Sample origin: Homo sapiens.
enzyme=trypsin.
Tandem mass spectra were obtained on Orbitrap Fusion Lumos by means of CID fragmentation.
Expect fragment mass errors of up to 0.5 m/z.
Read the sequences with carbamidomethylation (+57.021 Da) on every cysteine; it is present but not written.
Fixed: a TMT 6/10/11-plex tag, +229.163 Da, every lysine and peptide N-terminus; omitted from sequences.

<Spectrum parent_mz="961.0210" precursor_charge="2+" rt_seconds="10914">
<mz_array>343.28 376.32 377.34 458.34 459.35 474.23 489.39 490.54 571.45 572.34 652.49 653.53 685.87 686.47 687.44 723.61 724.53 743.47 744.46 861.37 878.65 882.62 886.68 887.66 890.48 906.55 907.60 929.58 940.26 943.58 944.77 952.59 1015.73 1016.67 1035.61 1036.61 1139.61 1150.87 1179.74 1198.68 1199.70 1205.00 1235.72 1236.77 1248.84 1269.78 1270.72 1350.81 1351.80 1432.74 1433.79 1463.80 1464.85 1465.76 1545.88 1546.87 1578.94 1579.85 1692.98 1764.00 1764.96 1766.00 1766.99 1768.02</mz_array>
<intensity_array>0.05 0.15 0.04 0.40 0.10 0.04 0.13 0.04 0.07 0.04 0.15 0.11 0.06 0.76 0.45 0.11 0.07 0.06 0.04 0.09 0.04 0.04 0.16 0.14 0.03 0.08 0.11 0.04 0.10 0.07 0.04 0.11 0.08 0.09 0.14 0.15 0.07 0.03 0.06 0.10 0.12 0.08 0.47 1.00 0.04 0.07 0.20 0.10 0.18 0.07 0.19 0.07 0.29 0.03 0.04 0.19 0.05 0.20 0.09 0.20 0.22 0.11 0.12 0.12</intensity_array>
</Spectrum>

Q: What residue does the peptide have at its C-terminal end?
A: Lysine, K.

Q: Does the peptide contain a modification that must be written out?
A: Negative.

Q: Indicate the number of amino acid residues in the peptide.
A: Peptide length = 12 residues.

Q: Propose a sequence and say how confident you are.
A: LDIDGYEYAYLK
Confidence: 99%
Also possible: none close

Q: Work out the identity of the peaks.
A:
m/z 376.32: y1
m/z 489.39: y2
m/z 652.49: y3
m/z 723.61: y4
m/z 886.68: y5
m/z 1015.73: y6
m/z 1235.72: y8
m/z 1350.81: y9
m/z 1463.80: y10
m/z 1578.94: y11
m/z 343.28: b1
m/z 458.34: b2
m/z 571.45: b3
m/z 686.47: b4
m/z 743.47: b5
m/z 906.55: b6
m/z 1035.61: b7
m/z 1198.68: b8
m/z 1269.78: b9
m/z 1432.74: b10
m/z 1545.88: b11
m/z 377.34: y1 M+1
m/z 459.35: b2 M+1
m/z 490.54: y2 M+1
m/z 687.44: b4 M+1

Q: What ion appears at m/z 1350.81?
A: At m/z 1350.81 the ion is y9, which denotes the last 9 residues (DGYEYAYLK), charge 1+.

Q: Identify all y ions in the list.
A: y1, y2, y3, y4, y5, y6, y8, y9, y10 and y11.